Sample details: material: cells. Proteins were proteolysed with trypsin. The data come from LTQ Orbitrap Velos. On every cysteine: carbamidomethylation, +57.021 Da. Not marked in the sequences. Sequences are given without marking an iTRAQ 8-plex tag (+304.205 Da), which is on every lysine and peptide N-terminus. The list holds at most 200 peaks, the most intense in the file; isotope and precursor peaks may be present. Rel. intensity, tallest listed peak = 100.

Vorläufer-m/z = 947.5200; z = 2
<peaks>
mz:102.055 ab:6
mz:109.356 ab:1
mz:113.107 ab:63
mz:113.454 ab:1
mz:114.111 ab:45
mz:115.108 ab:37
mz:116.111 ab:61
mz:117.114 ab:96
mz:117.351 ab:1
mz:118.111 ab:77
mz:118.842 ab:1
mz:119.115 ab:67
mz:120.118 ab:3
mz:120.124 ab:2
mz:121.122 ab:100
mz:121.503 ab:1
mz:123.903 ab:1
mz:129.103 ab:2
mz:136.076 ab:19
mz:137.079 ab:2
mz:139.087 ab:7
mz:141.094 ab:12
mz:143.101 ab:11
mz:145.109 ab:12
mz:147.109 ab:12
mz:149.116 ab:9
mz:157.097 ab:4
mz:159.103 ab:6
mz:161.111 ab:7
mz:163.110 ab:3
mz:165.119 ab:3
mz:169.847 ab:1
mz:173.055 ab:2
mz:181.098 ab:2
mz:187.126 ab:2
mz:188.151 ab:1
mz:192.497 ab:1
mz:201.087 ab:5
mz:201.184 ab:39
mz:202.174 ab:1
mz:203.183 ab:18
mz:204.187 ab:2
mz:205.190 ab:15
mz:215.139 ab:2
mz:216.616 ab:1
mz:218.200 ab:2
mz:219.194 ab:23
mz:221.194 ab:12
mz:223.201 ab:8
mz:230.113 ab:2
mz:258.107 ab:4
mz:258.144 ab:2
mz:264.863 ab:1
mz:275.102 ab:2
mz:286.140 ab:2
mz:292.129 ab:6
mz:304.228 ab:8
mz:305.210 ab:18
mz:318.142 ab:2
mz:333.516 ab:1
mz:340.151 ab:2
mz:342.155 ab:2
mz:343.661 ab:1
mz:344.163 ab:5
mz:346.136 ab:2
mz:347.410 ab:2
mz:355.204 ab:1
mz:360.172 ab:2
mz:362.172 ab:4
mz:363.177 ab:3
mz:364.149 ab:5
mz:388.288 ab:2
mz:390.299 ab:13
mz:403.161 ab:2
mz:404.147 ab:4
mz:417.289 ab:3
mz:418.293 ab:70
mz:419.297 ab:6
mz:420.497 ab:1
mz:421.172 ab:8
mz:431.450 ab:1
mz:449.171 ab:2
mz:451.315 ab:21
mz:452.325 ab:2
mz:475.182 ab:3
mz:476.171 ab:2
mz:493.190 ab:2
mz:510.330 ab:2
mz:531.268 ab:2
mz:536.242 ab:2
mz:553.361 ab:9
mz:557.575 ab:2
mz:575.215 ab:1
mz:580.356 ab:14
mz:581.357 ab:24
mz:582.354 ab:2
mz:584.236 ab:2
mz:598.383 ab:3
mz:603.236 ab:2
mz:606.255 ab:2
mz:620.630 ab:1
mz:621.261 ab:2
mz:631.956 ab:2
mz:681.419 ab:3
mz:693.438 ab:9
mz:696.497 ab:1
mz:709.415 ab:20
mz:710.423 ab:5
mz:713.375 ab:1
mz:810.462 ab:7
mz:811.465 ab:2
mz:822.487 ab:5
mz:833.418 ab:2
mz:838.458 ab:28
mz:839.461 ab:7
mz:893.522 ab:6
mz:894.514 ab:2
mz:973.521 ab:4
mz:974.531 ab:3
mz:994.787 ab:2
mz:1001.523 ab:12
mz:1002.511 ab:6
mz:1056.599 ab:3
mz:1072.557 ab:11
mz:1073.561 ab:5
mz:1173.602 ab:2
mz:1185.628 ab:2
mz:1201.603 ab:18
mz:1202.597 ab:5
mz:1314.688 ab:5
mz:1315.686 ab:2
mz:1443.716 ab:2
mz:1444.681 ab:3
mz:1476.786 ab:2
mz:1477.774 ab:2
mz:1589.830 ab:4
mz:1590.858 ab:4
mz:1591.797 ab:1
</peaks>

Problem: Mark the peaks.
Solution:
- y1, 451.315
- y2, 580.356
- y3, 693.438
- y4, 822.487
- y5, 893.522
- y6, 1056.599
- y7, 1185.628
- b1, 418.293
- b2, 581.357
- b3, 709.415
- b4, 838.458
- b5, 1001.523
- b6, 1072.557
- b7, 1201.603
- b8, 1314.688
- b9, 1443.716
- a1, 390.299
- a2, 553.361
- a3, 681.419
- a4, 810.462
- a5, 973.521
- a7, 1173.602
- internal AE, 201.087
- internal QE-CO, 230.113
- internal QE, 258.107
- internal YQ, 292.129
- internal EYA-H2O, 346.136
- internal EYA, 364.149
- internal YQE-H2O, 403.161
- internal YQE, 421.172
- internal EYAE, 493.190
- internal YQEY, 584.236
- immonium E, 102.055
- immonium Y, 136.076
- whole tag, 305.210
- reporter, 113.107
- reporter, 114.111
- reporter, 115.108
- reporter, 116.111
- reporter, 117.114
- reporter, 118.111
- reporter, 119.115
- reporter, 120.118
- reporter, 121.122
- immonium Y 13C, 137.079
- b1 13C, 419.297
- b3 13C, 710.423
- a4 13C, 811.465
- b4 13C, 839.461
- a5 13C, 974.531
- b6 13C, 1073.561
- b7 13C, 1202.597
- b8 13C, 1315.686

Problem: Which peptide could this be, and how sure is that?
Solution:
  LYQEYAEIEK - 0.99

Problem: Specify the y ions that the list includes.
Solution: y1, y2, y3, y4, y5, y6 and y7.

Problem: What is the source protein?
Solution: Uncharacterized protein (PTTT1_LOCUS2329, A0A8J9SDG2), residues 138 to 147.

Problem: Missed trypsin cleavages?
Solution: No site was missed.